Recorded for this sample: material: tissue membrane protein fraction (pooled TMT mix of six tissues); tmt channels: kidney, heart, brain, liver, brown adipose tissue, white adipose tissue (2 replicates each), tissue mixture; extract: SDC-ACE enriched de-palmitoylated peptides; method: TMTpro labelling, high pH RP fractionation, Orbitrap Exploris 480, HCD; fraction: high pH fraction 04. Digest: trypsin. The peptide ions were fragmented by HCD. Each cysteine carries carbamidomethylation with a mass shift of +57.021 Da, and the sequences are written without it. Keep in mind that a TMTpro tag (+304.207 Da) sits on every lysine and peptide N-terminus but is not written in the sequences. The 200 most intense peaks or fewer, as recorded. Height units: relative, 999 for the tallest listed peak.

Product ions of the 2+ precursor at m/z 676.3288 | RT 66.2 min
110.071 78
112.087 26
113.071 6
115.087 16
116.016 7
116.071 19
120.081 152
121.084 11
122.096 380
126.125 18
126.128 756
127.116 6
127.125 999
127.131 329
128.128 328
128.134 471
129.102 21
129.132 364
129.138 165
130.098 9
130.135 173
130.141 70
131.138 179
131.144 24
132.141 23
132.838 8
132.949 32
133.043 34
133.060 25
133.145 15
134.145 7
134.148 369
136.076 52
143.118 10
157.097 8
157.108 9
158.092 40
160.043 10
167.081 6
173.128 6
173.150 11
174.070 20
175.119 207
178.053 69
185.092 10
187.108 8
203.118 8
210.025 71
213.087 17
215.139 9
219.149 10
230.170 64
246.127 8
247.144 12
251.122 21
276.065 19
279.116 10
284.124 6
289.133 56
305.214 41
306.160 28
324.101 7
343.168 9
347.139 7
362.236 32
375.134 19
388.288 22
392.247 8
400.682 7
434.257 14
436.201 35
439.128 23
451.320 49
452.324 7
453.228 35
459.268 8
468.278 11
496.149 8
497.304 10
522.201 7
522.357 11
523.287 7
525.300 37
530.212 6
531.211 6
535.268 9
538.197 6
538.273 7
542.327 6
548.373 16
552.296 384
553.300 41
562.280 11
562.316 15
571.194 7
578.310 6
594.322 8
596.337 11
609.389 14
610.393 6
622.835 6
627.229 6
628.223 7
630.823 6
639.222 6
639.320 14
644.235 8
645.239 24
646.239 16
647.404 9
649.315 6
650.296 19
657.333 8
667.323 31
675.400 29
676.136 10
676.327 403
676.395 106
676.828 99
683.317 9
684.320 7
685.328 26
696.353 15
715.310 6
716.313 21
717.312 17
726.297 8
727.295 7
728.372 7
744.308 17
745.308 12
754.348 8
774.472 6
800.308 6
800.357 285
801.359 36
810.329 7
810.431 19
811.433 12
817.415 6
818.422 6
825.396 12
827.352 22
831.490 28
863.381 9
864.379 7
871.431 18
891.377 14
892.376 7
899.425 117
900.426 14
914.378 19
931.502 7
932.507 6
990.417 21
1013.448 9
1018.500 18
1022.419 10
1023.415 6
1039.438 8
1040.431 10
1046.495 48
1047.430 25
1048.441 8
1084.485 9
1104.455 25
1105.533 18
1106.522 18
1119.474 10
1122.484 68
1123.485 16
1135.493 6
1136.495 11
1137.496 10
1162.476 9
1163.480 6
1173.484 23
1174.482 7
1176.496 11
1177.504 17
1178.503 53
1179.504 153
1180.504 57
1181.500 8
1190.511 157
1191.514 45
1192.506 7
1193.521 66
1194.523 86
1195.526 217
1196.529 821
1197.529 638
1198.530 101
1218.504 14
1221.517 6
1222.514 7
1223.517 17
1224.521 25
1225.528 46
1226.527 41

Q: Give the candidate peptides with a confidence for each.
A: GYCDVFMR
Match confidence: confident, 99%

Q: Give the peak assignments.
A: 175.119 y1, 306.160 y2, 453.228 y3, 552.296 y4, 667.323 y5, 827.352 y6, 990.417 y7, 362.236 b1, 525.300 b2, 685.328 b3, 800.357 b4, 899.425 b5, 1046.495 b6, 157.108 y1-H2O, 158.092 y1-NH3, 289.133 y2-NH3, 436.201 y3-NH3, 535.268 y4-NH3, 649.315 y5-H2O, 650.296 y5-NH3, 810.329 y6-NH3, 497.304 a2, 657.333 a3, 871.431 a5, 1018.500 a6, 676.327 parent(2+), 375.134 int(CDV), 439.128 int(YCD), 522.201 int(CDVF), 538.197 int(YCDV), 112.087 imm(R-NH3), 120.081 imm(F), 133.043 imm(C(cam)), 136.076 imm(Y), 305.214 intact tag, 126.125 reporter ion, 126.128 reporter ion, 127.125 reporter ion, 127.131 reporter ion, 128.128 reporter ion, 128.134 reporter ion, 129.132 reporter ion, 129.138 reporter ion, 130.135 reporter ion, 130.141 reporter ion, 131.138 reporter ion, 131.144 reporter ion, 132.141 reporter ion, 133.145 reporter ion, 134.145 reporter ion, 134.148 reporter ion, 121.084 imm(F) M+1, 553.300 y4 M+1, 676.828 parent(2+) M+1, 801.359 b4 M+1, 900.426 b5 M+1

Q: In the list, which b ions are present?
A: b1, b2, b3, b4, b5 and b6.

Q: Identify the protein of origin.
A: Disintegrin and metalloproteinase domain-containing protein 10 (Adam10, O35598, Mus musculus), residues 638 to 645.

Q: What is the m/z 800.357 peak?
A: For m/z 800.357, the assignment is b4: the first 4 residues (GYCD), charge 1+.